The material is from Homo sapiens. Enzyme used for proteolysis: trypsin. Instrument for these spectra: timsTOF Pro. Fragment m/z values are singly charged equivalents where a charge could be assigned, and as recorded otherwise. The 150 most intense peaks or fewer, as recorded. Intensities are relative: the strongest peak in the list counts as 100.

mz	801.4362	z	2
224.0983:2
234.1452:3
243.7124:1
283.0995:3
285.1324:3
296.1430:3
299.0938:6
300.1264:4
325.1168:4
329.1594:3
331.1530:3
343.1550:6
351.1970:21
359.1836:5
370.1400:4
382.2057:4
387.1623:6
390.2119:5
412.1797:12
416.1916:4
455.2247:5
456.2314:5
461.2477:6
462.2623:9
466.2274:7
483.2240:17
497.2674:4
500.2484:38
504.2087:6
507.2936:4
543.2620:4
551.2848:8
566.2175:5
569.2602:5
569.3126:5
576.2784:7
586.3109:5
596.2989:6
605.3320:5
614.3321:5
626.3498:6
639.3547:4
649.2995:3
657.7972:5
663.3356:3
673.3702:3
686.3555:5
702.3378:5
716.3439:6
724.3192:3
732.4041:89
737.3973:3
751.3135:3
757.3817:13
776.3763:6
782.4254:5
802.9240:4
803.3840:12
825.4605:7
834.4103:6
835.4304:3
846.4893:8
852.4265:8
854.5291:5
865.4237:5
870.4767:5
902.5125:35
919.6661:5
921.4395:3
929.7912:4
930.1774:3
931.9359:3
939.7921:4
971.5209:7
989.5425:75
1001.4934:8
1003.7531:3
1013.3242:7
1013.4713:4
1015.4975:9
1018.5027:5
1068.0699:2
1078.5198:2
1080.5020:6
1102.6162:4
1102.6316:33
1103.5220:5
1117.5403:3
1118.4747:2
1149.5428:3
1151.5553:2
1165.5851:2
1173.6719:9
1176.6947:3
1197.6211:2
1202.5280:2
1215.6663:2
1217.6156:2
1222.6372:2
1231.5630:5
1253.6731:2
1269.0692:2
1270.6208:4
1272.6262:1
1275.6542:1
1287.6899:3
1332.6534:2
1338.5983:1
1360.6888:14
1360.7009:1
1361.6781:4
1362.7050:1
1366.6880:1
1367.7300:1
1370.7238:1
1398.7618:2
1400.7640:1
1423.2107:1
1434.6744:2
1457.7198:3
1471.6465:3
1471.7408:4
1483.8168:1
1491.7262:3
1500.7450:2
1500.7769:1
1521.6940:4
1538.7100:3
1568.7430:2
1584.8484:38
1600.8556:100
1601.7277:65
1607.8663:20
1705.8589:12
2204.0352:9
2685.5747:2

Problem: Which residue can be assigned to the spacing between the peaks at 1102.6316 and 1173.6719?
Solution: Observed 71.0403, residue mass 71.0371, matched to alanine (A).

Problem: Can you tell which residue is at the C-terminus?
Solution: K (lysine).

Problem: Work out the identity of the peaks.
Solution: y7 (732.4041) | y10 (989.5425) | b5 (500.2484) | y9 (902.5125) | y11 (1102.6316) | y3 (351.1970) | b5-NH3 (483.2240) | b8 (757.3817) | b4-NH3 (412.1797) | y12 (1173.6719) | y10-H2O (971.5209) | b6-NH3 (596.2989) | int(SNNA) (387.1623) | b9 (870.4767) | y15-NH3 (1471.7408) | y5 (507.2936) | y13 (1287.6899) | b14 (1398.7618)

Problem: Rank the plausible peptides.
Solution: LSNNALSGLPQGVFGK
P(correct): 0.99
Other candidates: none

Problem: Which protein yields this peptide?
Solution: Carboxypeptidase N subunit 2 (CPN2, P22792), residues 200 to 215.